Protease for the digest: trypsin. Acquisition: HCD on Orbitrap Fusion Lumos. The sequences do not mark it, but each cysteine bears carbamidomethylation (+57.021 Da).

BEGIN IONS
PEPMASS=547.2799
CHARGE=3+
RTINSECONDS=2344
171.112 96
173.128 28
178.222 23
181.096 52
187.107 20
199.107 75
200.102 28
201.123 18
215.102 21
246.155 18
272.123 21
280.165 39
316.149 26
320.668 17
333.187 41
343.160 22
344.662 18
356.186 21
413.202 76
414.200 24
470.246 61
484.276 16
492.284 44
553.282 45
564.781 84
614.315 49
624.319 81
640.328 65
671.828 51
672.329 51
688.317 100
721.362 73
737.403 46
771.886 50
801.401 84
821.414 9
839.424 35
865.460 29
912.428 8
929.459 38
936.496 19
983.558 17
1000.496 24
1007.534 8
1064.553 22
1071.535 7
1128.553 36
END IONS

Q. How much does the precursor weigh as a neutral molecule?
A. The calculation (m/z − 1.00728) × 3 returns 1638.818 Da.

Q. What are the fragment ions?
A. 246.155: y2+ | 333.187: y3+ | 470.246: y4+ | 688.317: y6+ | 344.662: y6++ | 801.401: y7+ | 929.459: y8+ | 1000.496: y9+ | 1071.535: y10+ | 1128.553: y11+ | 564.781: y11++ | 614.315: y12++ | 671.828: y13++ | 721.362: y14++ | 771.886: y15++ | 199.107: b2+ | 413.202: b4+ | 640.328: b7+ | 839.424: b9+ | 553.282: y5-CH4SO+ | 624.319: y6-CH4SO+ | 737.403: y7-CH4SO+ | 865.460: y8-CH4SO+ | 912.428: y8-NH3+ | 936.496: y9-CH4SO+ | 1007.534: y10-CH4SO+ | 1064.553: y11-CH4SO+ | 181.096: b2-H2O+ | 280.165: b3-H2O+ | 821.414: b9-H2O+ | 171.112: a2+ | 173.128: int(TV-CO) | 187.107: int(VD-CO) | 200.102: int(AQ) | 201.123: int(TV) | 215.102: int(VD) | 272.123: int(DVG) | 316.149: int(TVD) | 343.160: int(DVGA) | 672.329: y13++ M+1

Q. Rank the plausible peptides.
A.
1. PTVDVGAAQLAM(ox)HSAR, probability 99%

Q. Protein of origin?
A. Probable M18 family aminopeptidase 2 (apeB, I7FLC6), residues 384 to 399.

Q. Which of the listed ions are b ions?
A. b2, b4, b7 and b9.

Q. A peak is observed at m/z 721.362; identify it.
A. m/z 721.362 is labelled y14++, which refers to the last 14 residues (VDVGAAQLAMHSAR), charge 2+.

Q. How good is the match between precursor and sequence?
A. Theoretical m/z = 547.2789, thus error = +1.9 ppm.